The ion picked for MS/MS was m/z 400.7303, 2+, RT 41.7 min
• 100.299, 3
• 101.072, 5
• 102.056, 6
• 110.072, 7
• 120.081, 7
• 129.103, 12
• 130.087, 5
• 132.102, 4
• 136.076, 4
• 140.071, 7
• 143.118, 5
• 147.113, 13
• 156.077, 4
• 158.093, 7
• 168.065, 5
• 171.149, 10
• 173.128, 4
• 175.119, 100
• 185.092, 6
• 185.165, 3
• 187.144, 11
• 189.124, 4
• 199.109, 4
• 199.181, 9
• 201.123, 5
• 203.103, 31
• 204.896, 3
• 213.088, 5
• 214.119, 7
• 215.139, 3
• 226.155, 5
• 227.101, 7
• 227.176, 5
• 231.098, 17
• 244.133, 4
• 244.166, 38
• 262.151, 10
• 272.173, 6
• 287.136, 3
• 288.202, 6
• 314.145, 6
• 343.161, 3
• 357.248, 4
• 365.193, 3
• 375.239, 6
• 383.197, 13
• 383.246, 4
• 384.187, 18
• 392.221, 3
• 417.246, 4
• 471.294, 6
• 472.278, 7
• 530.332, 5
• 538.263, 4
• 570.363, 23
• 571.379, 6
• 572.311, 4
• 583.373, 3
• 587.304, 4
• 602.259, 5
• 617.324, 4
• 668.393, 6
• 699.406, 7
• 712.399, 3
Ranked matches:
1. TEVNLPK [almost certain]
Modified residues: none
Elemental formula: C35H61N9O12
Monoisotopic mass: 799.4440 Da
Matched intensity: 32%
Cleavages seen: 6 of 6
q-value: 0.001
Identified fragments: {"102.056": "imm(E)", "129.103": "y1-H2O", "130.087": "y1-NH3", "147.113": "y1", "203.103": "a2", "213.088": "b2-H2O", "226.155": "y2-H2O", "231.098": "b2", "244.166": "y2", "343.161": "EVN internal", "357.248": "y3", "471.294": "y4", "570.363": "y5", "699.406": "y6"}

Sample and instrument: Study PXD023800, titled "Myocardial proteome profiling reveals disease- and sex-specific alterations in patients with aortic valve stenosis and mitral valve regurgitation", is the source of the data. Sample organism: Homo sapiens. SDS lysis, bead homogenisation, SP3 clean-up, trypsin/LysC digestion, StageTips; pooled peptide reference; nanoLC C18 200-min gradient; Q Exactive HF-X Top20 DDA (reference) or Orbitrap Fusion (individual samples); label-free. Sample details: run type: pooled QC; method: Q Exactive HF-X, label-free data-dependent acquisition, unfractionated. Digestion enzyme: trypsin. The fragmentation method was HCD.